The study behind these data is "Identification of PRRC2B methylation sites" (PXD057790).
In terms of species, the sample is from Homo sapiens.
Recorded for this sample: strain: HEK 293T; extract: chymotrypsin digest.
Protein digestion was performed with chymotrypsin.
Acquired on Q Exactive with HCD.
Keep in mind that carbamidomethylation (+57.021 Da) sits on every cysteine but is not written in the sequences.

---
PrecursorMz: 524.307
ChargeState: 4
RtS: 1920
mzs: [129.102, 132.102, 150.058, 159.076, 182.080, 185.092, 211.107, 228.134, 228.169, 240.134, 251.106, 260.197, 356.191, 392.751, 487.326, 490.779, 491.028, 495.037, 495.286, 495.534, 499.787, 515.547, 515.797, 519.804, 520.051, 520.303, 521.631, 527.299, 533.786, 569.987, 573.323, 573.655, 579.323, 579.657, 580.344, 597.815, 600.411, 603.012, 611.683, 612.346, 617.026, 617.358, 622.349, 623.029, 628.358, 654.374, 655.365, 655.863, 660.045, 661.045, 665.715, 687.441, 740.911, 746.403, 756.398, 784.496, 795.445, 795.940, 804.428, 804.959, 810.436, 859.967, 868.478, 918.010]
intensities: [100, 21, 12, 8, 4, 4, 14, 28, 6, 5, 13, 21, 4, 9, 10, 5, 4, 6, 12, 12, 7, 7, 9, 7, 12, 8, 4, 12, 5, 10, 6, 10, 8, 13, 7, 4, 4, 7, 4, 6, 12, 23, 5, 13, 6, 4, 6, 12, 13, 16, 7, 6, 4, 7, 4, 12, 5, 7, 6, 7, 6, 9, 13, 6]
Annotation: 228.134 = b2; 132.102 = y1; 260.197 = y2; 211.107 = b2-NH3; 868.478 = b16^2+; 623.029 = y17^3+; 579.657 = b16^3+ isotope; 527.299 = b9^2+; 655.863 = b11^2+; 784.496 = y8; 520.051 = p-NH3^4+; 487.326 = y5; 859.967 = b16-NH3^2+; 392.751 = y8^2+; 520.303 = p-NH3^4+ isotope; 579.323 = b16^3+; 519.804 = p-H2O^4+; 580.344 = y16^3+; 795.940 = b14-NH3^2+; 665.715 = y18^3+; 612.346 = b17^3+; 918.010 = b17^2+; 687.441 = y7; 628.358 = y12^2+; 795.445 = b14-H2O^2+; 600.411 = y6; 356.191 = b3
Match: VQQAKQRVDEKPSLGAVKL
Est. probability: 0.99
Next best: none found
Modified residues: none; Molecular formula: C91H160N28O28; Matched intensity: 43%; Precursor neutral mass: 2093.199 Da; Order not fixed by the main ion series: A4-R7, V8-D9, E10-K11, G15-A16